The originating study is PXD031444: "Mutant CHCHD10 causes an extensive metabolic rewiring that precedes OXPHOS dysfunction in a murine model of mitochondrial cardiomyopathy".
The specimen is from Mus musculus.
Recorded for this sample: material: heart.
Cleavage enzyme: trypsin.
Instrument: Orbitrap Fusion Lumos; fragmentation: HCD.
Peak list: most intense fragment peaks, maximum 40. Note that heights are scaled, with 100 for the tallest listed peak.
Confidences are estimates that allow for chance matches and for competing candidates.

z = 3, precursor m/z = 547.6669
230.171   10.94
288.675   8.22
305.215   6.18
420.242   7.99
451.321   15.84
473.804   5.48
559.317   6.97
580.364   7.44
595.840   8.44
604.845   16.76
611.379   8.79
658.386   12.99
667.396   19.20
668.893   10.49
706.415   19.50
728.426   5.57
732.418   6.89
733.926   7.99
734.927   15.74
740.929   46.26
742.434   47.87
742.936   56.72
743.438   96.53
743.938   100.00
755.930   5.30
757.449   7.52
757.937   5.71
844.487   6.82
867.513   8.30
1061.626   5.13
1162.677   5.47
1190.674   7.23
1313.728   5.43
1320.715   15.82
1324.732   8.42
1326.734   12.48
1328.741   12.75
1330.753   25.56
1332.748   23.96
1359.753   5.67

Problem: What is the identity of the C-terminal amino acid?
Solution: Lysine, symbol K.

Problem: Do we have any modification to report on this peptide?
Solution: Yes. Mods: a TMTpro tag on the N-terminus and a TMTpro tag on K9.

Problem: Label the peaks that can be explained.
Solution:
m/z 288.68: b2++
m/z 305.22: intact tag
m/z 420.24: b1+
m/z 451.32: y1+
m/z 559.32: b2-NH3+
m/z 580.36: y2+
m/z 595.84: b8++
m/z 611.38: y8++
m/z 658.39: b3-NH3+
m/z 667.40: y3+
m/z 757.45: b4-NH3+
m/z 844.49: b5-NH3+
m/z 867.51: y5+
m/z 1061.63: b7+
m/z 1162.68: a8+
m/z 1190.67: b8+

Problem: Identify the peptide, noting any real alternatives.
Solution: [+304.2071]-DRVVSLSEK[+304.2071]
ID confidence: secure